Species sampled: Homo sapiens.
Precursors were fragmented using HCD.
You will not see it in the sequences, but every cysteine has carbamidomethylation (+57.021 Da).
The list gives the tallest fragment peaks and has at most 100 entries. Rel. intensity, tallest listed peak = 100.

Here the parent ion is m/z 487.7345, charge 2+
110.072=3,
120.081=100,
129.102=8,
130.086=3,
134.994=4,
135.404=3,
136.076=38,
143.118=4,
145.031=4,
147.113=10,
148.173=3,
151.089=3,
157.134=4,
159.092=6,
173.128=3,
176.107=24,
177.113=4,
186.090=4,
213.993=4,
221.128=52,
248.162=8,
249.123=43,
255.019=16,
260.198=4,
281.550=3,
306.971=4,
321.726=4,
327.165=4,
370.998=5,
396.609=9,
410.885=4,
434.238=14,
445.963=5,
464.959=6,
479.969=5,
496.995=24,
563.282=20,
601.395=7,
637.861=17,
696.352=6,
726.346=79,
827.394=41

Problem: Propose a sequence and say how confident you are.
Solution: FTYEWTK, 99%

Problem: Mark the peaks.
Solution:
F immonium	120.08
y(1)-H2O	129.10
y(1)-NH3	130.09
Y immonium	136.08
y(1)	147.11
W immonium	159.09
a(2)	221.13
y(2)	248.16
b(2)	249.12
y(3)	434.24
y(4)	563.28
y(5)	726.35
y(6)	827.39

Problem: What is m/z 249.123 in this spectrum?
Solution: mz=249.123; ion=b(2); description=the first 2 residues (FT), charge 1+

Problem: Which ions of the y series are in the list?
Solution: y1, y2, y3, y4, y5 and y6.

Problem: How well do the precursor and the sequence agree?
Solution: Computed m/z 487.7345, giving -0.1 ppm error.

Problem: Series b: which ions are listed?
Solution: b2.